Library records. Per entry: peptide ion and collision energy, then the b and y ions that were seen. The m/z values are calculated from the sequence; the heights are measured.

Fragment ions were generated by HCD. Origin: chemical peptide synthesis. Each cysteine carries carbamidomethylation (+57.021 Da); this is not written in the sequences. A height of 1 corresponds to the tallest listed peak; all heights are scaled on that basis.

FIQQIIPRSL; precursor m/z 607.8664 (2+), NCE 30
[
> 132.102 0.04 "y1";
> 261.160 0.05 "b2";
> 375.235 0.04 "y3";
> 389.218 0.25 "b3";
> 413.761 0.04 "y7++";
> 472.288 1.00 "y4";
> 517.277 0.16 "b4";
> 585.372 0.64 "y5";
> 630.361 0.14 "b5";
> 698.456 0.83 "y6";
> 743.445 0.04 "b6";
> 826.515 0.95 "y7"
]

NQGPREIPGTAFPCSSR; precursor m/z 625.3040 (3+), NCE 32
[
> 175.119 0.02 "y1";
> 243.109 0.07 "b2";
> 303.637 0.35 "y5++";
> 341.667 0.02 "b6++";
> 349.183 0.01 "y3";
> 377.171 0.05 "y6++";
> 398.209 0.02 "b7++";
> 446.735 0.01 "b8++";
> 475.246 0.04 "b9++";
> 509.214 0.13 "y4";
> 525.770 0.07 "b10++";
> 540.251 0.05 "y10++";
> 561.289 0.05 "b11++";
> 606.266 1.00 "y5";
> 682.327 0.10 "b6";
> 753.335 0.24 "y6";
> 787.891 0.05 "y14++";
> 795.411 0.38 "b7";
> 816.402 0.28 "y15++";
> 824.372 0.15 "y7";
> 925.420 0.05 "y8";
> 949.485 0.08 "b9";
> 982.441 0.10 "y9";
> 1050.533 0.05 "b10";
> 1079.494 0.14 "y10";
> 1121.570 0.17 "b11";
> 1268.638 0.07 "b12"
]

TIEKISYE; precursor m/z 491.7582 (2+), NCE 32
[
> 148.060 0.43 "y1";
> 215.139 0.41 "b2";
> 311.124 0.28 "y2";
> 344.182 0.04 "b3";
> 398.156 0.09 "y3";
> 511.240 0.14 "y4";
> 585.361 0.07 "b5";
> 639.335 0.25 "y5";
> 672.393 0.11 "b6";
> 768.377 1.00 "y6";
> 835.456 0.02 "b7";
> 881.461 0.05 "y7"
]

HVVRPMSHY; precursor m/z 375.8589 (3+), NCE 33
[
> 182.081 0.86 "y1";
> 237.135 1.00 "b2";
> 246.656 0.19 "b4++";
> 295.182 0.09 "b5++";
> 317.636 0.06 "y5++";
> 319.140 0.31 "y2";
> 336.203 0.18 "b3";
> 360.702 0.31 "b6++";
> 404.218 0.60 "b7++";
> 406.172 0.14 "y3";
> 445.221 0.21 "y7++";
> 472.748 0.07 "b8++";
> 492.304 0.12 "b4";
> 494.755 0.35 "y8++";
> 537.213 0.07 "y4";
> 634.265 0.17 "y5";
> 720.397 0.18 "b6";
> 807.429 0.42 "b7";
> 889.435 0.03 "y7"
]